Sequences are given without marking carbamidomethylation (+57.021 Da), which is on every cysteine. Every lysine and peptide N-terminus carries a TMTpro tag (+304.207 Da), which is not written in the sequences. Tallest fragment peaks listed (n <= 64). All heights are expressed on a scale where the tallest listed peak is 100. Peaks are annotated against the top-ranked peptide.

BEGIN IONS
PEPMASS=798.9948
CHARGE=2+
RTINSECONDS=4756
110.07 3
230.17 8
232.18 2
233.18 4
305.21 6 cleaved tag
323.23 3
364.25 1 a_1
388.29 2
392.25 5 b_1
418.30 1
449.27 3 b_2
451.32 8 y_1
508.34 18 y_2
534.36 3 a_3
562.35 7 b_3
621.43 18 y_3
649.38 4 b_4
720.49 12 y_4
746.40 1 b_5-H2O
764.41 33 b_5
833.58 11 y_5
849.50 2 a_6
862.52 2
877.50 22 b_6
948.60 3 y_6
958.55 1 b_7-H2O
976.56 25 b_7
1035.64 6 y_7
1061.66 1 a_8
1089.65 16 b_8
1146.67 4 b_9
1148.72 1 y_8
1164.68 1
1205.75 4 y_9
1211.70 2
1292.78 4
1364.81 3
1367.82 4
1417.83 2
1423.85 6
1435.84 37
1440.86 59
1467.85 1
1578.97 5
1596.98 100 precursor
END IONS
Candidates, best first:
1. SGLSDIVLGK: 99%
Modifications: only the fixed ones | Precursor error: +0.4 ppm | Bonds covered: 9 of 9 | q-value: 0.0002 | Protein match: Epidermal growth factor receptor substrate 15-like 1 (Eps15l1, A0A8I6A726) | Protein positions: 46-55 | Species: Rattus norvegicus | Measured neutral mass: 1595.975 Da | Order taken from the database: none

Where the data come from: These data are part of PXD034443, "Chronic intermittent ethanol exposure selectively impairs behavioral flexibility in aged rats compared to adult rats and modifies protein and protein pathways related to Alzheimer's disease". The biological material was derived from Rattus norvegicus. The digesting enzyme was trypsin. The mass spectrometer used for acquisition was Q Exactive HF.